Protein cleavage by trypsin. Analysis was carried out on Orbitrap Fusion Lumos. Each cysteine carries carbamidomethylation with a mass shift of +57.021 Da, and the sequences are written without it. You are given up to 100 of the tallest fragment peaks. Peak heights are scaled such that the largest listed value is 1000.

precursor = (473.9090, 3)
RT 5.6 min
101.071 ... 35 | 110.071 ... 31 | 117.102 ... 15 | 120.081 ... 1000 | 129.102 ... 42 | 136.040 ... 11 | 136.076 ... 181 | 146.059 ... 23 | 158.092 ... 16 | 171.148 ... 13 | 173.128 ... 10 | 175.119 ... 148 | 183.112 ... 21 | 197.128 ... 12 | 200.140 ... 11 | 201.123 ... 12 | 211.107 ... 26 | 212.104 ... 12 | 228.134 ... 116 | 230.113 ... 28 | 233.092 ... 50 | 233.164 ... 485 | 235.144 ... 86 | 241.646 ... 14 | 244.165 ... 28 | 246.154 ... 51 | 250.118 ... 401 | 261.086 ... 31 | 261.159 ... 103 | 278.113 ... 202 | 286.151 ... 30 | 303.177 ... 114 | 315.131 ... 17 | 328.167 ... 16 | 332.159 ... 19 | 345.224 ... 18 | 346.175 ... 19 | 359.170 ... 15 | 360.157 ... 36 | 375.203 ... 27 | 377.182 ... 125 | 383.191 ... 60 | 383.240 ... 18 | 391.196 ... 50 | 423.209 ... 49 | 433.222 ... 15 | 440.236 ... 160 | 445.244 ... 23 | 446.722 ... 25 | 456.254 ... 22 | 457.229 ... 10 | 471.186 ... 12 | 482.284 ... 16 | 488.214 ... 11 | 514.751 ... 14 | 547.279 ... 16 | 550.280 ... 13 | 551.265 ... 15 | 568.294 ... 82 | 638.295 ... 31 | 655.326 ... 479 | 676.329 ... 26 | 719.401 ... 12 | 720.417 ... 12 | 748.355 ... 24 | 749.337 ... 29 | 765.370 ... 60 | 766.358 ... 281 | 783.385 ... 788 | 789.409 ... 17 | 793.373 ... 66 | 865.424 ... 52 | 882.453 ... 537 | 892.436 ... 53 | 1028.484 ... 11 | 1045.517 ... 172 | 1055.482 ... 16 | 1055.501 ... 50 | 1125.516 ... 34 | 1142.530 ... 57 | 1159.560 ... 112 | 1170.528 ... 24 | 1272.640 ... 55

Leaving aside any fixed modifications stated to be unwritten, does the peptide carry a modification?
No, none to report.

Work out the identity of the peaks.
mz,ion
120.081,immonium F
783.385,y6
882.453,y7
233.164,a2
655.326,y5
250.118,NY-CO internal
766.358,y6-NH3
278.113,NY internal
136.076,immonium Y
1045.517,y8
440.236,y3
175.119,y1
377.182,NYV internal
228.134,LN internal
303.177,y2
1159.560,y9
261.159,b2
568.294,y4
383.191,y6-H2O++
765.370,y6-H2O
1142.530,y9-NH3
1272.640,y10
865.424,y7-NH3
391.196,LNY internal
423.209,y3-NH3
101.071,immonium Q
638.295,y5-NH3
110.071,immonium H
286.151,y2-NH3
375.203,b3
158.092,y1-NH3
328.167,y5++
551.265,y4-NH3
514.751,y8-NH3++
550.280,y4-H2O
200.140,LN-CO internal
1028.484,y8-NH3

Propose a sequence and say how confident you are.
FLNYVQSQHQR [secure]

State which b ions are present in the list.
b2 and b3.

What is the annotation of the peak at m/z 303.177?
mz=303.177; ion=y2; description=the last 2 residues (QR), charge 1+

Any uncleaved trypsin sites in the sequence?
Missed sites: 0.